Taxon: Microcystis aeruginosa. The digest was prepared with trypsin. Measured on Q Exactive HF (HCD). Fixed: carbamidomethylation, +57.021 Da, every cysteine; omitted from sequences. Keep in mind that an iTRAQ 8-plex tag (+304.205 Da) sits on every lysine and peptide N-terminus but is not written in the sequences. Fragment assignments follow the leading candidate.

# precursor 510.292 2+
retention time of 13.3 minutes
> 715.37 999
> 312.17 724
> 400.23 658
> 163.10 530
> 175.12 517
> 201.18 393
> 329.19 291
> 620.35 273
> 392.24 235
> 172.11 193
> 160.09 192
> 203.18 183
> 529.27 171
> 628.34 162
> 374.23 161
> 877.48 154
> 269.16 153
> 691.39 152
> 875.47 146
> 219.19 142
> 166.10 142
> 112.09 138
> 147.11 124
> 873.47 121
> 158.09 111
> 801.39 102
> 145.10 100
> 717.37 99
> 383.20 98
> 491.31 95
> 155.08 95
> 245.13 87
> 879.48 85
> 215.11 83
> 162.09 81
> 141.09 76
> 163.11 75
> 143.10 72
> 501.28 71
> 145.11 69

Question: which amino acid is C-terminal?
Arginine, R.

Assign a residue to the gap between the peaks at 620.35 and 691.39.
The gap equals 71.04 and corresponds to alanine (A), which has a residue mass of 71.04.

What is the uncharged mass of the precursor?
The m/z less the proton mass (1.00728), all multiplied by 2, is 1018.569 Da.

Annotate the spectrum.
175.12 y1 +R
329.19 y3 +PG
400.23 y4 +A
529.27 y5 +E
628.34 y6 +V
392.24 b1 +S
491.31 b2 +V
620.35 b3 +E
691.39 b4 +A
158.09 y1-NH3
215.11 y2-NH3
312.17 y3-NH3
383.20 y4-NH3
501.28 parent-H2O^2+
155.08 int PG
112.09 immonium R-NH3

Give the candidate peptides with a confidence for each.
SVEAPGR
Confidence: secure, 98%
Other candidates: none found

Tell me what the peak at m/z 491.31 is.
Peak at m/z 491.31, assigned b2: the first 2 residues (SV), charge 1+.

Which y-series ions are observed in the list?
y1, y3, y4, y5 and y6.

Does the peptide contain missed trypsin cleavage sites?
No missed cleavages.